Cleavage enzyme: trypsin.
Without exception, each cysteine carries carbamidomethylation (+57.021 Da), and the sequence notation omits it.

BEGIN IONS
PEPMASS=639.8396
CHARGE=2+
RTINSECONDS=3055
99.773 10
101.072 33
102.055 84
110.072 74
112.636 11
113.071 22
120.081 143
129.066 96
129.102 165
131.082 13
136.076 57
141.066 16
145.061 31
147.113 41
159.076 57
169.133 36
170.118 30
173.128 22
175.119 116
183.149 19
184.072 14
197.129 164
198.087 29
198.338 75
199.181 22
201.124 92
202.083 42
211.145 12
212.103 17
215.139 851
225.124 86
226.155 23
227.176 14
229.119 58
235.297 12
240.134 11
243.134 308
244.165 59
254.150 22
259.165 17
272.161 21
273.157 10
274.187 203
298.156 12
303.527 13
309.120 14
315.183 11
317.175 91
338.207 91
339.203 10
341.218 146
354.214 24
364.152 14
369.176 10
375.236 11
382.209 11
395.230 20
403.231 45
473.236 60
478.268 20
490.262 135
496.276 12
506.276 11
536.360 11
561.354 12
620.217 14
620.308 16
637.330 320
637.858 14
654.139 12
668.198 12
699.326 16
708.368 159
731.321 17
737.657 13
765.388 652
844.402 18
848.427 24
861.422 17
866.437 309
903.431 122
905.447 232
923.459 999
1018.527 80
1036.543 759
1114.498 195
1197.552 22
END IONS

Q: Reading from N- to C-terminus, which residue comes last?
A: Arginine (R)

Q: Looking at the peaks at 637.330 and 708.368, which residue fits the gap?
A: The distance between the peaks is 71.038, which fits the residue mass of alanine (A), 71.037.

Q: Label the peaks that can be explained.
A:
| m/z | ion |
|---|---|
| 101.072 | internal GA-CO |
| 102.055 | a1+ |
| 120.081 | F immonium |
| 129.066 | internal GA |
| 131.082 | internal GT-CO |
| 141.066 | internal GT-H2O |
| 159.076 | internal GT |
| 175.119 | y1+ |
| 199.181 | internal IL-CO |
| 201.124 | internal EV-CO |
| 215.139 | a2+ |
| 225.124 | b2-H2O+ |
| 227.176 | internal IL |
| 229.119 | internal EV |
| 243.134 | b2+ |
| 254.150 | internal LGT-H2O |
| 272.161 | internal LGT |
| 274.187 | y2+ |
| 338.207 | b3-H2O+ |
| 364.152 | internal FSE |
| 395.230 | b4-H2O+ |
| 403.231 | y3+ |
| 473.236 | y4-NH3+ |
| 490.262 | y4+ |
| 496.276 | b5-H2O+ |
| 620.308 | y5-NH3+ |
| 637.330 | y5+ |
| 708.368 | y6+ |
| 765.388 | y7+ |
| 848.427 | y8-H2O+ |
| 866.437 | y8+ |
| 905.447 | y9-H2O+ |
| 923.459 | y9+ |
| 1018.527 | y10-H2O+ |
| 1036.543 | y10+ |

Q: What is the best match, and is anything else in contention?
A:
* EILGTGAFSEVR - near certain

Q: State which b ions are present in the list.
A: b2.

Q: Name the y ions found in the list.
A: y1, y2, y3, y4, y5, y6, y7, y8, y9 and y10.